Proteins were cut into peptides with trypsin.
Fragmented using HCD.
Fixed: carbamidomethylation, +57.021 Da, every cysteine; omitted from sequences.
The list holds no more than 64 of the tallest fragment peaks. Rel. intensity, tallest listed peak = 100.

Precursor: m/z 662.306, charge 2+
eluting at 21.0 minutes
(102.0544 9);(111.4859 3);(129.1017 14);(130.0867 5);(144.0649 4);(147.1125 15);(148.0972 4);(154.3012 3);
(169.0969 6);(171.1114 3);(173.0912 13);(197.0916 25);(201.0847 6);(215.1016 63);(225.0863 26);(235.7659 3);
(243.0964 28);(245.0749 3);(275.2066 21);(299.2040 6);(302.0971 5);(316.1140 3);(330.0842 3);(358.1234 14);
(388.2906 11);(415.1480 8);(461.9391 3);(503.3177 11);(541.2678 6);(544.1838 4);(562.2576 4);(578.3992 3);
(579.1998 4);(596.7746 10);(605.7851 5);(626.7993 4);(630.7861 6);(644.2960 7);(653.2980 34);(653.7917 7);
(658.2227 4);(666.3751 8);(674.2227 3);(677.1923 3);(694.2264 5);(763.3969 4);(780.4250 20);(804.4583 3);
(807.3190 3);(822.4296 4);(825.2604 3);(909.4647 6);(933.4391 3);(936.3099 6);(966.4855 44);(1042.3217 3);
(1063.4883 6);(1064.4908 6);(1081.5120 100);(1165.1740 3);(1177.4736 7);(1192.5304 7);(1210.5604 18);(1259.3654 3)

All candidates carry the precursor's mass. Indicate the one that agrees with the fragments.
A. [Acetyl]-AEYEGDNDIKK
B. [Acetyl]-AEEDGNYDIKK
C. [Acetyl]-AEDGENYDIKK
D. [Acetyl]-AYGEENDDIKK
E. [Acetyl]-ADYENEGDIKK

Which one? C, [Acetyl]-AEDGENYDIKK.

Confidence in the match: confident, 99%
Fragment assignments:
147.1125,y1+
275.2066,y2+
388.2906,y3+
503.3177,y4+
666.3751,y5+
780.4250,y6+
909.4647,y7+
966.4855,y8+
1081.5120,y9+
541.2678,y9++
1210.5604,y10+
605.7851,y10++
243.0964,b2+
358.1234,b3+
415.1480,b4+
544.1838,b5+
658.2227,b6+
936.3099,b8+
129.1017,y1-H2O+
130.0867,y1-NH3+
763.3969,y6-NH3+
1063.4883,y9-H2O+
1064.4908,y9-NH3+
1192.5304,y10-H2O+
596.7746,y10-H2O++
225.0863,b2-H2O+
215.1016,a2+
653.2980,prec-H2O++
653.7917,prec-NH3++
245.0749,internal ED
302.0971,internal EDG
102.0544,imm(E)